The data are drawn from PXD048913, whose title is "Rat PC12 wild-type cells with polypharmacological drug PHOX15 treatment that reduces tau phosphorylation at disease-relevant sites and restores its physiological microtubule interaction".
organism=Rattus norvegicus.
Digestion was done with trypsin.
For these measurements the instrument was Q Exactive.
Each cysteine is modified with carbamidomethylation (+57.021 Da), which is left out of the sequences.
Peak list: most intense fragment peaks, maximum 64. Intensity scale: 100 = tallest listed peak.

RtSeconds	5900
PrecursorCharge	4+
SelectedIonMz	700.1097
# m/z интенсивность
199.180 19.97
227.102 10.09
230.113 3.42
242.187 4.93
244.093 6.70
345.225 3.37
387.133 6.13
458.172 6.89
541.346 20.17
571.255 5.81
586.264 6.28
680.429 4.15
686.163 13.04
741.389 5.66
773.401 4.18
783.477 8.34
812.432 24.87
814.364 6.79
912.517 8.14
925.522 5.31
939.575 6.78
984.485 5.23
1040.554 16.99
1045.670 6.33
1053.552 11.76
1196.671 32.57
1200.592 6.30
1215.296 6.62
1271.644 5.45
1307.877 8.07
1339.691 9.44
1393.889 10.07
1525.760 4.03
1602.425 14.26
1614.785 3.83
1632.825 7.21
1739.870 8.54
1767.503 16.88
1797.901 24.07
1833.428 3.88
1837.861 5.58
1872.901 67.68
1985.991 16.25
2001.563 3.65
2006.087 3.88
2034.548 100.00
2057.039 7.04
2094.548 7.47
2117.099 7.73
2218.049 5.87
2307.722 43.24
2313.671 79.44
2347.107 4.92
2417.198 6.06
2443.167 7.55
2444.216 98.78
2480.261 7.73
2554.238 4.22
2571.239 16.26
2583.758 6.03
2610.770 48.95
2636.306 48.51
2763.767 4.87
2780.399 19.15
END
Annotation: 199.180 -> a2, 387.133 -> int. PEC, 458.172 -> int. PECA, 571.255 -> int. PECAL, 680.429 -> y6-NH3, 741.389 -> b6, 812.432 -> b7, 925.522 -> b8, 939.575 -> y8, 984.485 -> y16-H2O^2, 1040.554 -> b9, 1196.671 -> y10, 1339.691 -> y11-NH3, 1525.760 -> y12-NH3, 1739.870 -> y14-H2O, 1872.901 -> y15, 1985.991 -> y16, 2057.039 -> y17, 2443.167 -> y20, 2554.238 -> y21-NH3, 2571.239 -> y21
Peptide: LLKPECALDQSWCQEELPVAVRR [high, 90%]
Mods: only the fixed ones
Elemental formula: C121H197N35O37S2
Calculated monoisotopic mass: 2796.4051 Da
Precursor mass error: +1.6 ppm
Intensity explained: 28%
Bonds covered: 8 of 22
Observed mass: 2796.410 Da
Order taken from the database: P4-C6, Q10-C13, Q14-E15, E16-R23